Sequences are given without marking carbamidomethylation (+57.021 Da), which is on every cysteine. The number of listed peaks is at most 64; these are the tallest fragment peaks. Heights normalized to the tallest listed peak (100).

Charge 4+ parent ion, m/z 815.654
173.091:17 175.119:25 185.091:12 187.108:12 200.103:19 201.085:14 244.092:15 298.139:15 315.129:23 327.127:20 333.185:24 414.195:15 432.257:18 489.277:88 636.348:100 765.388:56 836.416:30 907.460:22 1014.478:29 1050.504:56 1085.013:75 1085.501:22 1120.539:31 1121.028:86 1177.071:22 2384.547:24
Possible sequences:
1) AGADVVLNSFTDRDEDHALAAALAAEFGVSAR (confidence 90%)
Modified residues: none
Formula: C140H219N41O49
Calculated mass: 3258.5905 Da
Bond coverage: 13 of 31
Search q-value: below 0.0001
Organism: Ruegeria pomeroyi
Precursor neutral mass: 3258.587 Da
Explained peaks: 173.091: int(AE-CO) | 175.119: y1 | 187.108: int(VS) | 200.103: b3 | 201.085: int(AE) | 244.092: int(GAD) | 315.129: b4 | 333.185: y3 | 414.195: b5 | 432.257: y4 | 489.277: y5 | 636.348: y6 | 765.388: y7 | 836.416: y8 | 907.460: y9 | 1085.013: b21++ | 1120.539: b22++ | 1177.071: b23++

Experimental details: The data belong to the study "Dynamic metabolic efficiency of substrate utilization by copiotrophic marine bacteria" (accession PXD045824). Species in the dataset: Alteromonas macleodii and Ruegeria pomeroyi DSS-3. Sample conditions: strain: DSS-3; material: cells; medium: acetate. The digest was prepared with trypsin. Measured on Orbitrap Fusion.